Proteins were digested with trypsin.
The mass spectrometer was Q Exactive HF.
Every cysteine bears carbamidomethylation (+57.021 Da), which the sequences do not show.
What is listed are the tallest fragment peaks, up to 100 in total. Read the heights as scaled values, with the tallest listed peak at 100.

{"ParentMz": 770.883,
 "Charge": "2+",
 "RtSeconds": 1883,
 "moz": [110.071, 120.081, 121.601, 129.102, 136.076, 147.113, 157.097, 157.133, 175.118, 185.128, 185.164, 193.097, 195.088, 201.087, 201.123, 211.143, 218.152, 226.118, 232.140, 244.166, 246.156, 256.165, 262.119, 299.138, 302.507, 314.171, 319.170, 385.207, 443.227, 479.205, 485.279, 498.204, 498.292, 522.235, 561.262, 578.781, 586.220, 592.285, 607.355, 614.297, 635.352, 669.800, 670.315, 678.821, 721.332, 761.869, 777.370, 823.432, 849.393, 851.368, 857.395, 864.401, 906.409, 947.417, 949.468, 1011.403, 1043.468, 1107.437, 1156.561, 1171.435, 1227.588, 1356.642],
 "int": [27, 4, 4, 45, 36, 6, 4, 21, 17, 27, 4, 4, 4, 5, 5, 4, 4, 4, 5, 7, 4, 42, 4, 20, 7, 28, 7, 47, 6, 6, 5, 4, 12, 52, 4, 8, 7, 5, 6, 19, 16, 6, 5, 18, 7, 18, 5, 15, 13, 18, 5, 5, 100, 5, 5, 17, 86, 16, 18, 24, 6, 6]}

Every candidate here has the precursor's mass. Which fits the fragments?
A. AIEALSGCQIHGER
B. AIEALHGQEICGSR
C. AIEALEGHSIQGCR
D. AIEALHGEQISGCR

B, which is AIEALHGQEICGSR. Matches among the b and y ions: 13 for A, 21 for B, 14 for C and 19 for D.

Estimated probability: 99%
Peak identities:
imm H 110.07
a2 157.13
y1 175.12
b2 185.13
internal HG 195.09
internal EA 201.09
b3 314.17
y3 319.17
b4 385.21
y4 479.21
b5 498.29
y9++ 522.24
y10++ 578.78
y5 592.29
a6 607.36
y11++ 614.30
b6 635.35
y12-NH3++ 670.32
y12++ 678.82
y6 721.33
parent-H2O++ 761.87
y7 849.39
y8 906.41
b9 949.47
y9 1043.47
y10 1156.56
y11 1227.59
y12 1356.64
Probably co-isolated: GVVICCGDQTAM(ox)GR (2+), giving b2 157.10, y2 232.14, b3 256.17, y8 851.37, y9 1011.40, y10 1171.44